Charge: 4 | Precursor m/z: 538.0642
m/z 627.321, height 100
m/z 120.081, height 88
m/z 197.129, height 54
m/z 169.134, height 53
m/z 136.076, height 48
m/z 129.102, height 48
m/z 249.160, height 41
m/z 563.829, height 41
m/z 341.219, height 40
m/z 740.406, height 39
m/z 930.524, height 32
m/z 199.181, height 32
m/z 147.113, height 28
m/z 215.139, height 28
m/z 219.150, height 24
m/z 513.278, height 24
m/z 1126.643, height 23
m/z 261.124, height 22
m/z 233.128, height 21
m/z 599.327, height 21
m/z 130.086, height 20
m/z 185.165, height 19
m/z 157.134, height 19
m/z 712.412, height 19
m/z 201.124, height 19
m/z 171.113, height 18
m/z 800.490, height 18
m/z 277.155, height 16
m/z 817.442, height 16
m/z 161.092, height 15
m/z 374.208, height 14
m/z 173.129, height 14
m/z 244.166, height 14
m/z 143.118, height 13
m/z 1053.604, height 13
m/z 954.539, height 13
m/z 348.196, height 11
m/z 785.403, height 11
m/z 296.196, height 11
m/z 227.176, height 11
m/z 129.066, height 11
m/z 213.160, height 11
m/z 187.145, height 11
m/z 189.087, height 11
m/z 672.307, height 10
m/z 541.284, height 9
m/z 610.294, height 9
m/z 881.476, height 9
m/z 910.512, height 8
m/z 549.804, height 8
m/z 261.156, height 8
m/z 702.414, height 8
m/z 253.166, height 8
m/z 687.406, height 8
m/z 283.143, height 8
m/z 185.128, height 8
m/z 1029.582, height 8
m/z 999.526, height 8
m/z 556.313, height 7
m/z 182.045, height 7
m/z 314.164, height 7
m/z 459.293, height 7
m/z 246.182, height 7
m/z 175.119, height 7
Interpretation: IRENNIVAIPVIDDKNVVK
Estimated confidence: almost certain
Mass error: +0.5 ppm
Bond coverage: 12 of 18
Order not shown by the fragments: I1-N4, V7-A8, P10-V11, D14-K15
Fragment assignments: y1-18 at 129.102; y1-17 at 130.086; y1 at 147.113; y3^2+ at 173.129; y2 at 246.182; b2-17 at 253.166; b5^2+ at 314.164; y4 at 459.293; b4 at 513.278; y10^2+ at 563.829; a5 at 599.327; b5-17 at 610.294; b5 at 627.321; y6 at 702.414; a6 at 712.412; b6 at 740.406; y7 at 817.442; b8 at 910.512; y8 at 930.524; y10 at 1126.643

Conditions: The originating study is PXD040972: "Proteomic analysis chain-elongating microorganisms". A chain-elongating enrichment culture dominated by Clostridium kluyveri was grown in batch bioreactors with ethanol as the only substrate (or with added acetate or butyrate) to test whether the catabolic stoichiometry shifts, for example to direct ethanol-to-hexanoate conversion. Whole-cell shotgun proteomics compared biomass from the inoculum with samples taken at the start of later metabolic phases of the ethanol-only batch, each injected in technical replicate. Cell pellets lysed by bead beating in TEAB/NaDOC/B-PER, TCA precipitation, reduction, alkylation, trypsin digestion, HLB SPE; nanoLC C18 (EASY-nLC 1200) with Q Exactive Plus Orbitrap, DDA top 10, label-free quantification. Experimental condition: organism: Clostridium kluyveri-dominated enrichment culture; material: cell pellet; medium: mineral medium. Enzyme used for proteolysis: trypsin. Acquired with HCD fragmentation.